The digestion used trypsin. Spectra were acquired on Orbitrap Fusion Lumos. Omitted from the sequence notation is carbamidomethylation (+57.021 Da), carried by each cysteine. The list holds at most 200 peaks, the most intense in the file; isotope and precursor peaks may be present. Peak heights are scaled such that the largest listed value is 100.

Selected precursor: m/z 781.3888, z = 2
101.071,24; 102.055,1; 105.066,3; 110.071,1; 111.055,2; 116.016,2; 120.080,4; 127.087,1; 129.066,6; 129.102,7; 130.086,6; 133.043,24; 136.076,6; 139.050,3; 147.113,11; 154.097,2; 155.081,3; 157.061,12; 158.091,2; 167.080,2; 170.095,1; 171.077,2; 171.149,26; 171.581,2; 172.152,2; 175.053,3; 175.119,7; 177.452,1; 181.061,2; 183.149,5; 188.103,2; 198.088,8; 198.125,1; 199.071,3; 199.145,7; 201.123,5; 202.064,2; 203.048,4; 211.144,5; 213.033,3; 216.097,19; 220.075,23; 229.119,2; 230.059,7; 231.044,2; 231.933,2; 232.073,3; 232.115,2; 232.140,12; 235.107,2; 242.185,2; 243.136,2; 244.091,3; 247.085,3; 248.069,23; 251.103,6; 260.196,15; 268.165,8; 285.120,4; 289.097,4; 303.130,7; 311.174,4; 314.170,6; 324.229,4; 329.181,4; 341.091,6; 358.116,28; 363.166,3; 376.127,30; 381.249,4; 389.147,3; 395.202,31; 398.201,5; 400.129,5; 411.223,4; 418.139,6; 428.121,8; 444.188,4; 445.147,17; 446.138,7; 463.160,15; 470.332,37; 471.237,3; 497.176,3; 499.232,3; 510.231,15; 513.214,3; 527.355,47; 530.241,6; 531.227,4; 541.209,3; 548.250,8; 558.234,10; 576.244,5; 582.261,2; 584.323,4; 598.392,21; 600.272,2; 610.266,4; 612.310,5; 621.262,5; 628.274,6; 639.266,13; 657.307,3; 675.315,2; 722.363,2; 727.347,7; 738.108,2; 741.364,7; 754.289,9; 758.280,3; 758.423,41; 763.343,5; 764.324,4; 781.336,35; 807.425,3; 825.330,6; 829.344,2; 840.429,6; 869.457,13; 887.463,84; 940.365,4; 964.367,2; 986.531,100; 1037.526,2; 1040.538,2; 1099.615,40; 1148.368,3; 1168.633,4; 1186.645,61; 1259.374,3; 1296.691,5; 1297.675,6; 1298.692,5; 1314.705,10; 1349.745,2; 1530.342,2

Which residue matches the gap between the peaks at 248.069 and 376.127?
Delta = 128.058; match: glutamine (Q) (residue mass 128.059).

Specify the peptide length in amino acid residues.
The peptide has 14 residues.

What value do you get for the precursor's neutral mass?
Mass (neutral) 1560.763 Da, computed as (m/z − 1.00728) × 2.

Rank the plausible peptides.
{"CSQSLVECAGPLLK": "confident"}

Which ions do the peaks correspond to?
101.07 -> Q immonium, 102.06 -> E immonium, 127.09 -> internal GP-CO, 129.07 -> internal AG, 129.10 -> y1-H2O+, 130.09 -> y1-NH3+, 133.04 -> a1+, 147.11 -> y1+, 155.08 -> internal GP, 183.15 -> internal PL-CO, 188.10 -> internal SQ-CO, 198.09 -> internal SQ-H2O, 201.12 -> internal SL, 211.14 -> internal PL, 216.10 -> internal SQ, 220.08 -> a2+, 229.12 -> internal VE, 230.06 -> b2-H2O+, 232.07 -> internal CA, 242.19 -> y2-H2O+, 248.07 -> b2+, 260.20 -> y2+, 268.17 -> internal GPL, 285.12 -> internal SQS-H2O, 289.10 -> internal CAG, 303.13 -> internal SQS, 324.23 -> internal PLL, 329.18 -> internal QSL, 358.12 -> b3-H2O+, 376.13 -> b3+, 381.25 -> internal GPLL, 389.15 -> internal VEC, 418.14 -> internal ECAG, 445.15 -> b4-H2O+, 446.14 -> b4-NH3+, 463.16 -> b4+, 470.33 -> y4+, 527.36 -> y5+, 548.25 -> a5+, 558.23 -> b5-H2O+, 576.24 -> b5+, 598.39 -> y6+, 657.31 -> b6-H2O+, 675.32 -> b6+, 758.42 -> y7+, 869.46 -> y8-H2O+, 887.46 -> y8+, 986.53 -> y9+, 1099.62 -> y10+, 1168.63 -> y11-H2O+, 1186.65 -> y11+, 1296.69 -> y12-H2O+, 1297.68 -> y12-NH3+, 1314.71 -> y12+

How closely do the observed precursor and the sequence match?
The theoretical value, m/z 781.3893, yields a relative error of -0.6 ppm.

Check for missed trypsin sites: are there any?
None present.

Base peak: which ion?
m/z 986.531 corresponds to y9+, i.e. the last 9 residues (VECAGPLLK), charge 1+.